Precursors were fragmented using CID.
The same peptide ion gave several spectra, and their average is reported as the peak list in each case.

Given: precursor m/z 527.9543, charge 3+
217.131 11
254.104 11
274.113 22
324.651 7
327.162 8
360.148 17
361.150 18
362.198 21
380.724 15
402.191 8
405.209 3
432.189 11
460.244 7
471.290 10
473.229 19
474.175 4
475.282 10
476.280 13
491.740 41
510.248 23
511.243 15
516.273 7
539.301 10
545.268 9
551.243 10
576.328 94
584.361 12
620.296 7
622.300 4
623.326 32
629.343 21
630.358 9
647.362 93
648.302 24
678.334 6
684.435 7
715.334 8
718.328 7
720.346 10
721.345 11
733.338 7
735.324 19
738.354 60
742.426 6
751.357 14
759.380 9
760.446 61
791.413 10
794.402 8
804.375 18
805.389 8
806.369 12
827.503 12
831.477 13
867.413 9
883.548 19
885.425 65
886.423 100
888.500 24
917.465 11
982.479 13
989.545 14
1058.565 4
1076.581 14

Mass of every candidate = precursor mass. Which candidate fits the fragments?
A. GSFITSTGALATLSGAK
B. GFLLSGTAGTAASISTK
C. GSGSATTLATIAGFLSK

A: GSFITSTGALATLSGAK. Matched b and y ions per candidate: 12 for A, 0 for B and 2 for C.

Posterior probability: 99%
Fragment ions:
362.198  y4+
475.282  y5+
576.328  y6+
647.362  y7+
760.446  y8+
380.724  y8++
831.477  y9+
888.500  y10+
989.545  y11+
1076.581  y12+
405.209  b4+
751.357  b8+
629.343  y7-H2O+
742.426  y8-H2O+
1058.565  y12-H2O+
274.113  b3-H2O+
733.338  b8-H2O+
804.375  b9-H2O+
917.465  b10-H2O+
791.413  parent++
805.389  b9-H2O+ M+1